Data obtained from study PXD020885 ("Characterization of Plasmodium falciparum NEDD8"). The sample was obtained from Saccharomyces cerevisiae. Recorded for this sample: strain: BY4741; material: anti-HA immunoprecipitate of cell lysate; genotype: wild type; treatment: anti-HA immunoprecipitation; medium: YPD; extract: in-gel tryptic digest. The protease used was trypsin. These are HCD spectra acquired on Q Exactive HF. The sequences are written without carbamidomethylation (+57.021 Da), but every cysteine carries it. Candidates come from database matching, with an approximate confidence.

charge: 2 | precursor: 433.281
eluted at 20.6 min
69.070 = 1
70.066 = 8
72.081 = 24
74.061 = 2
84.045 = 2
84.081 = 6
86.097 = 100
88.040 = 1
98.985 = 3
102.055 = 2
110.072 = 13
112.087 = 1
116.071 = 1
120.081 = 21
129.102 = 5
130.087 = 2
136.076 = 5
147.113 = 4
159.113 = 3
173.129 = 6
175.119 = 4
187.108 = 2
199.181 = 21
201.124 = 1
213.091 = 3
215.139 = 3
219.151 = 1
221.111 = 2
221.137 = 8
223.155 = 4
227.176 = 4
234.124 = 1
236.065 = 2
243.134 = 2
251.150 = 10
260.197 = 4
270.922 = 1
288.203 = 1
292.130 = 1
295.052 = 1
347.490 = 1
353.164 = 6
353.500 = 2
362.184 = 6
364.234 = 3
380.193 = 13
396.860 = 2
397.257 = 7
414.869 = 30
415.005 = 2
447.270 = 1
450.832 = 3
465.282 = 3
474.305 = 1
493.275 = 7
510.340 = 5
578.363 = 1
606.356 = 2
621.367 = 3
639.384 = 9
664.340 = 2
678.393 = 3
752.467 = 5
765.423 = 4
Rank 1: LLELHLK [99%]
Modifications: none; Molecular formula: C41H72N10O10; Calculated monoisotopic mass: 864.5433 Da; From protein: Phosphatidylinositol-3-phosphatase SAC1 (SAC1, P32368); Protein's organism: Saccharomyces cerevisiae; Precursor neutral mass: 864.547 Da; Order taken from the database: none
Peak identities:
m/z 84.045: imm(E-H2O)
m/z 84.081: imm(K-NH3)
m/z 86.097: imm(L/I)
m/z 102.055: imm(E)
m/z 110.072: imm(H)
m/z 129.102: y1-H2O
m/z 130.087: y1-NH3
m/z 147.113: y1
m/z 199.181: a2
m/z 215.139: internal LE-CO
m/z 223.155: internal LH-CO
m/z 227.176: b2
m/z 243.134: internal LE
m/z 251.150: internal LH
m/z 260.197: y2
m/z 362.184: internal ELH-H2O
m/z 364.234: internal LHL
m/z 380.193: internal ELH
m/z 397.257: y3
m/z 493.275: internal LELH
m/z 510.340: y4
m/z 578.363: a5
m/z 606.356: b5
m/z 621.367: y5-H2O
m/z 639.384: y5
m/z 752.467: y6